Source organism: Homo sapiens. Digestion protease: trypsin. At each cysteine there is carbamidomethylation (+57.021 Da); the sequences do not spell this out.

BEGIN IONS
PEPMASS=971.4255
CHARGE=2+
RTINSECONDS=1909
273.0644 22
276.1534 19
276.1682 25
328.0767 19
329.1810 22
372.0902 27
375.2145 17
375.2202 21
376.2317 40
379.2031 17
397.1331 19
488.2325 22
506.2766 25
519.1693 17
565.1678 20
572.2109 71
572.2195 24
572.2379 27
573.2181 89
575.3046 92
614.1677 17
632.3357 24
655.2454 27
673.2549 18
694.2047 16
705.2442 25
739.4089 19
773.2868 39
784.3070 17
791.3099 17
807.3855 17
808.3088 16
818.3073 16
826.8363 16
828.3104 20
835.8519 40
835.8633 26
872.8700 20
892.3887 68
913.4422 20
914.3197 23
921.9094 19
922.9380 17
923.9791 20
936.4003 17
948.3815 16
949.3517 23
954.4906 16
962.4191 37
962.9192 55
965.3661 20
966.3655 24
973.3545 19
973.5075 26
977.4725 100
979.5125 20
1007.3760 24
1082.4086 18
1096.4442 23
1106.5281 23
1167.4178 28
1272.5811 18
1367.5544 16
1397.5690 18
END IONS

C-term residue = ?
The residue is lysine (K).

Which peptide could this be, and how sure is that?
ASIGY(+79.97)TYEDSTVAEVEK
ID confidence: 0.99
Alternatives: n/a

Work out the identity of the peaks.
977.47  y9
575.30  y5
572.21  b5
892.39  y15(2+)
962.92  p-NH3(2+)
835.85  y14(2+)
962.42  p-H2O(2+)
1167.42  b10
655.25  b6-H2O
966.37  b8 M+1
1106.53  y10
329.18  b4
375.22  y3
965.37  b8
565.17  int(GY(+79.97)TY)
276.15  y2
673.25  b6
818.31  b7-H2O
826.84  y14-H2O(2+)
1367.55  b12

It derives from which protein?
CLK4-associating serine/arginine rich protein (CLASRP, Q8N2M8), residues 161 to 177.

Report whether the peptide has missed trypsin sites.
None.

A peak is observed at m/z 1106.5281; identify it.
The signal at m/z 1106.5281 is annotated y10: the last 10 residues (EDSTVAEVEK), charge 1+.

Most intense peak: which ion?
Ion: y9. m/z: 977.4725. Corresponds to the last 9 residues (DSTVAEVEK), charge 1+.